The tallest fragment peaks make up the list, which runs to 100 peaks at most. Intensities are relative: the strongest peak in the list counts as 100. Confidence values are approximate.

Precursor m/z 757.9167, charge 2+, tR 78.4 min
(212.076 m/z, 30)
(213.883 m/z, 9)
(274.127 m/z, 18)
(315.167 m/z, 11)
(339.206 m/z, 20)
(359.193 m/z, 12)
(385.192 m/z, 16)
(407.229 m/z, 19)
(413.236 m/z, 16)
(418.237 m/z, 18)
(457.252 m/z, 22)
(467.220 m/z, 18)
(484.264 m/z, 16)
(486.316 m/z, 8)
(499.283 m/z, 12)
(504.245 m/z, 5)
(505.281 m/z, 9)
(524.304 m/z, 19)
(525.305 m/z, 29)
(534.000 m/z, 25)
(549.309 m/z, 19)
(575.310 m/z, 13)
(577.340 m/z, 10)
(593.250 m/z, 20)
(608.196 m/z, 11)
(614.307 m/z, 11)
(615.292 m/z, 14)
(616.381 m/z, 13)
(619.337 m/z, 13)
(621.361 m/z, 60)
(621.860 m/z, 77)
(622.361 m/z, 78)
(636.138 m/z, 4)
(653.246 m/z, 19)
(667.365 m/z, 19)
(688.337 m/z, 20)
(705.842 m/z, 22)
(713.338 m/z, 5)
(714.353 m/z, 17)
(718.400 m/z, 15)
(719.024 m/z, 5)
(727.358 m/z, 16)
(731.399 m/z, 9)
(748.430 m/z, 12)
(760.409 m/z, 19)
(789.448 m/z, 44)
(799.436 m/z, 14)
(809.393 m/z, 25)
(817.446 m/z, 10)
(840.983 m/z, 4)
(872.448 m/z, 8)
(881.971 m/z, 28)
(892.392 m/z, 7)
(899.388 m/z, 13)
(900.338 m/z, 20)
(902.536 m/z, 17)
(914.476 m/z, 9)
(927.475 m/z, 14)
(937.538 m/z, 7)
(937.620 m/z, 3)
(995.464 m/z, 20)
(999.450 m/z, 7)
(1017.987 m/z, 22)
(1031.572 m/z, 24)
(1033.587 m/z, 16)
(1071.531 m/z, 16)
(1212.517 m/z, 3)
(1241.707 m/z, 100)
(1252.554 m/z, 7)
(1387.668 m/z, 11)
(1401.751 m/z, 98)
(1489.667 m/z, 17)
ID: IC[+57.0215]PLEIAVNTISGK
Est. probability: 99%
Competing matches: none found
PTMs: carbamidomethylation on C2
Monoisotopic mass: 1513.8174 Da
Mass error: +0.9 ppm
Matched intensity: 41%
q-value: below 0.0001
Taxon: Flavobacterium johnsoniae
Precursor neutral mass: 1513.819 Da
Order taken from the database: P3-L4, N9-K14
Ions assigned: y12 = 1241.707, y13 = 1401.751, y12(2+) 13C2 = 622.361, y12(2+) 13C = 621.860, y12(2+) = 621.361, y8 = 789.448, y10 = 1031.572, b2 = 274.127, y9 = 902.536, b4 = 484.264, y7 = 718.400, y6 = 619.337, int(TISG) = 359.193, int(VNT) = 315.167

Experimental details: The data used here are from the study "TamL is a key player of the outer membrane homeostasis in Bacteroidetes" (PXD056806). This one is from Flavobacterium johnsoniae. Outer membrane or OMV proteins digested by FASP with trypsin; nanoLC (C18 Aurora 25 cm, 60 min gradient) on timsTOF Pro with DDA-PASEF. Conditions of this sample: medium: CYE medium. The enzyme used for digestion was trypsin. Data were collected on timsTOF Pro.